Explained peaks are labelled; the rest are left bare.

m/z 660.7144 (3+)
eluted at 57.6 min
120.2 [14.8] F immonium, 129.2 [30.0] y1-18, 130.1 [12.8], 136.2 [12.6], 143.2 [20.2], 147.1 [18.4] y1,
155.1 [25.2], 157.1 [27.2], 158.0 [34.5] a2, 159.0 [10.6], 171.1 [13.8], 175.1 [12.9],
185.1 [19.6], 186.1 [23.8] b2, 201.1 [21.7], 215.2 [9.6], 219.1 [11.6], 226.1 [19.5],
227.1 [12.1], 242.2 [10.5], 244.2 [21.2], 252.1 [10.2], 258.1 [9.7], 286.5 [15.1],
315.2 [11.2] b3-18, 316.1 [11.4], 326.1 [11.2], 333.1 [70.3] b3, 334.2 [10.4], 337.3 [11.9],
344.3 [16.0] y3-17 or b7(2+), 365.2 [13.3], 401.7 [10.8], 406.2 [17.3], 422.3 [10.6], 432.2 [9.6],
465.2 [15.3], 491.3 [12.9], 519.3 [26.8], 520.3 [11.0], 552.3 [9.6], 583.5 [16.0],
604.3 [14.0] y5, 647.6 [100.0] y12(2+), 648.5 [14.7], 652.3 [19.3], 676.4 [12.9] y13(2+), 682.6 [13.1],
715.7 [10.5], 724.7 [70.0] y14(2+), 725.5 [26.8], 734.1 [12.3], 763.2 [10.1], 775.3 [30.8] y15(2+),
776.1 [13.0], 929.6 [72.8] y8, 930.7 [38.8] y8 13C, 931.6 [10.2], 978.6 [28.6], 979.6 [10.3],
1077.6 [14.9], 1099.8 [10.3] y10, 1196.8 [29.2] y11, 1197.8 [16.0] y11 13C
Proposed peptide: NAFVTPGPPGIPEVTK[Methyl]ITK (confidence 80%)
Precursor neutral mass: 1979.121 Da

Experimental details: The sample originates from Homo sapiens. Sample details: material: endomyocardial biopsy, amyloid-rich microdissected area; clinical group: cardiac amyloidosis; extract: S-Trap tryptic digest. Protease for the digest: trypsin. Tandem mass spectra were obtained on Orbitrap Fusion by means of HCD fragmentation. MS2 resolution: low (0.5 m/z tolerance).